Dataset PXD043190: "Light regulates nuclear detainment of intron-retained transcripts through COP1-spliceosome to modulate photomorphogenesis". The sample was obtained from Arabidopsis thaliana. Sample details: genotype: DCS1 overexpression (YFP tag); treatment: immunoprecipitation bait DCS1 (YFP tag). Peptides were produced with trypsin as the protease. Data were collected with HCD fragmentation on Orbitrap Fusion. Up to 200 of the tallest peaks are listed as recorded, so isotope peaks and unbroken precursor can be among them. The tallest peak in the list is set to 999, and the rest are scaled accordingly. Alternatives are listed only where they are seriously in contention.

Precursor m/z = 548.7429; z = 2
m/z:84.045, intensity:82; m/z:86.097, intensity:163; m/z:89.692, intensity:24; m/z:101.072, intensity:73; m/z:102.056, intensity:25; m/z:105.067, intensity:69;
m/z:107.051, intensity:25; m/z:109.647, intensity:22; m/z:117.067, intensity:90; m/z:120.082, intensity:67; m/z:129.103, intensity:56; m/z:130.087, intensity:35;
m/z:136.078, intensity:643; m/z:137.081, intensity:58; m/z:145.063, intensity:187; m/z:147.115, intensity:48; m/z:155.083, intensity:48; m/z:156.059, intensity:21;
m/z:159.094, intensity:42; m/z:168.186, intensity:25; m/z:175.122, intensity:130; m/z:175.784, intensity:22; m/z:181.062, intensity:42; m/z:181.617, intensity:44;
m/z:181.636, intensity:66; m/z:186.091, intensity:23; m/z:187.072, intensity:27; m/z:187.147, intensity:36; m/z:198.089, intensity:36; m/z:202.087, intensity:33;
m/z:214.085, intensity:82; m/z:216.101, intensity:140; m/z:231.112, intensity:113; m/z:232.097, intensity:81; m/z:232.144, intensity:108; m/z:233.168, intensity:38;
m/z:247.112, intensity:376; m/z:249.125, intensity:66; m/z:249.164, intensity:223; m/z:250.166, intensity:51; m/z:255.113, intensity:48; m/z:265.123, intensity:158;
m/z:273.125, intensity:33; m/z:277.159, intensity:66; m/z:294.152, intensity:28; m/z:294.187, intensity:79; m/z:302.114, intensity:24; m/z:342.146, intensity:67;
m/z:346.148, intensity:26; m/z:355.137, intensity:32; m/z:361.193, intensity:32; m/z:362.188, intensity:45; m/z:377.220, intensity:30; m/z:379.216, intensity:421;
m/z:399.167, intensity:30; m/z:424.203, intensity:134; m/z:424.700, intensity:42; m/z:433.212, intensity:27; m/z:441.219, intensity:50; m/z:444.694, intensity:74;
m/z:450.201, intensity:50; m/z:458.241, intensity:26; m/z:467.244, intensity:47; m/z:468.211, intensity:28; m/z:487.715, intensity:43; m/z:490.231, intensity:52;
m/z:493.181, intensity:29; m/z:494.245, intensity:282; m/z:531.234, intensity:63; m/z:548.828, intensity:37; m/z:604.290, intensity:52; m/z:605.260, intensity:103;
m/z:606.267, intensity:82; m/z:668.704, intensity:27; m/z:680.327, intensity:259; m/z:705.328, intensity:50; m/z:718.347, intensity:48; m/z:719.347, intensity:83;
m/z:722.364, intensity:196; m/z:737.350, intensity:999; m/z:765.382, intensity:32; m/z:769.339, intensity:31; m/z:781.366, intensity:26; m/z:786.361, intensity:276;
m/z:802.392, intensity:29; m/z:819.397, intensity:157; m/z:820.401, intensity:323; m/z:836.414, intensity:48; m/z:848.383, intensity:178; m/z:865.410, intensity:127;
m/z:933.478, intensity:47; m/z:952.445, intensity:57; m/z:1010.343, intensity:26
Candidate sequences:
1. SGSQGWDFGR, 99%
Calculated monoisotopic mass: 1095.4734 Da; Error: -1.9 ppm; Bond coverage: 8 of 9; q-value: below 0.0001; Precursor neutral mass: 1095.471 Da; Residues the ladder does not order: S1-G2
Matched peaks: 175.122 -> y1, 232.144 -> y2, 379.216 -> y3, 494.245 -> y4, 680.327 -> y5, 737.350 -> y6, 865.410 -> y7, 433.212 -> y7++, 952.445 -> y8, 145.063 -> b2, 232.097 -> b3, 362.188 -> y3-NH3, 848.383 -> y7-NH3, 424.203 -> y7-H2O++, 468.211 -> y8-NH3++, 214.085 -> b3-H2O, 342.146 -> b4-H2O, 399.167 -> b5-H2O, 117.067 -> a2, 255.113 -> int GSQ-H2O, 273.125 -> int GSQ, 84.045 -> immonium Q-NH3, 101.072 -> immonium Q, 120.082 -> immonium F, 159.094 -> immonium W, 424.700 -> y7-H2O++ isotope
Another precursor seems to contribute: YLTLDEADR, 2+, precursor 548.27. Ions: 277.159 -> b2, 490.231 -> y4, 605.260 -> y5, 718.347 -> y6, 819.397 -> y7